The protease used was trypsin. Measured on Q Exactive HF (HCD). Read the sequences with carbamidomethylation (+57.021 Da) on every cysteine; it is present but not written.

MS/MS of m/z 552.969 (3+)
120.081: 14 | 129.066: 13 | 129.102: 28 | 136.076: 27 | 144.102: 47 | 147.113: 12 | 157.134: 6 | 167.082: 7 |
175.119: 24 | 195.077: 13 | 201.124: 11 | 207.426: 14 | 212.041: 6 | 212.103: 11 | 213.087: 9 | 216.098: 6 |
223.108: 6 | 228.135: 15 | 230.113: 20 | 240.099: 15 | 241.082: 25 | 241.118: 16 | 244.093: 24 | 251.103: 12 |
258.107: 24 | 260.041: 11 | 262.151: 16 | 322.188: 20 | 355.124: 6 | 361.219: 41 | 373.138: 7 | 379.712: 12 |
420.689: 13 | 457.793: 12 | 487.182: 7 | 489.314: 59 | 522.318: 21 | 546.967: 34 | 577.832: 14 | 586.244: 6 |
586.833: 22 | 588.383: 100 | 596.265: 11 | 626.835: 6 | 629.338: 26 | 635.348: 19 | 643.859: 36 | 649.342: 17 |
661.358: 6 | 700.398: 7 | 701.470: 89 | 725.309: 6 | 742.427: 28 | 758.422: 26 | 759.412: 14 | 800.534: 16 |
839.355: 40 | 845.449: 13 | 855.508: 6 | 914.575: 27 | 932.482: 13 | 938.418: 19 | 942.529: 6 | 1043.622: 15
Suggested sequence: QEINEENVIVKVSR 99%
PTMs: none
Molecular formula: C70H121N21O25
Calculated mass: 1655.8842 Da
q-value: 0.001
Annotation: 175.119 y1 +R; 262.151 y2 +S; 361.219 y3 +V; 489.314 y4 +K; 588.383 y5 +V; 701.470 y6 +I; 800.534 y7 +V; 914.575 y8 +N; 457.793 y8²⁺; 1043.622 y9 +E; 522.318 y9²⁺; 586.833 y10²⁺ +E; 643.859 y11²⁺ +N; 700.398 y12²⁺ +I; 258.107 b2 +QE; 577.832 y10-H2O²⁺; 635.348 y11-NH3²⁺; 240.099 b2-H2O; 241.082 b2-NH3; 596.265 b5-H2O; 725.309 b6-H2O; 839.355 b7-H2O; 938.418 b8-H2O; 230.113 a2; 546.967 precursor-H2O³⁺; 216.098 internal NE-CO; 228.135 internal IN; 244.093 internal NE; 355.124 internal NEE-H2O; 373.138 internal NEE